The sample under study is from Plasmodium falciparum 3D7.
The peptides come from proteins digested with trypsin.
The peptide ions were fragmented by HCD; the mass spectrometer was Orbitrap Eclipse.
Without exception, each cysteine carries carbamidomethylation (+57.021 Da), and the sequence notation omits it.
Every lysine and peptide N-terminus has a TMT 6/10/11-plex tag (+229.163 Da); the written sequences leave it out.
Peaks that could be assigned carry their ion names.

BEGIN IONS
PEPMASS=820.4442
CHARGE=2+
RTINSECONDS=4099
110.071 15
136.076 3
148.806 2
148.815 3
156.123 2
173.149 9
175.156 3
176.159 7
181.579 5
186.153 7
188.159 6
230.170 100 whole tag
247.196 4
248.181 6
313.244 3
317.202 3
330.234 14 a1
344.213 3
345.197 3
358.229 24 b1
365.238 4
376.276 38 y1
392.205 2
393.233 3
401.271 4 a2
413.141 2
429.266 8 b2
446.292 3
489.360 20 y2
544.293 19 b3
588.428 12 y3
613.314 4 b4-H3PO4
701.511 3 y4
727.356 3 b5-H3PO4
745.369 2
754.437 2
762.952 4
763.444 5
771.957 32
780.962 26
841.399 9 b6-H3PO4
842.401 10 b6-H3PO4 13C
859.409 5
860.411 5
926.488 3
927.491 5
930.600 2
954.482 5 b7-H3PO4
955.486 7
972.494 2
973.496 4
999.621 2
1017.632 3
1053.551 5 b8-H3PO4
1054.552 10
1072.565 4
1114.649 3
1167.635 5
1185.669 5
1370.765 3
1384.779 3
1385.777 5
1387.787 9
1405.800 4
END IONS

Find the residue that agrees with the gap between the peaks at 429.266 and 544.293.
Delta = 115.027; match: aspartate (D) (residue mass 115.027).

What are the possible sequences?
QADS[+79.9663]NNIVIK
Confidence: 99%

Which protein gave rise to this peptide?
RNA-binding protein, putative (PF3D7_0927600, Q8I2N3), residues 441 to 450.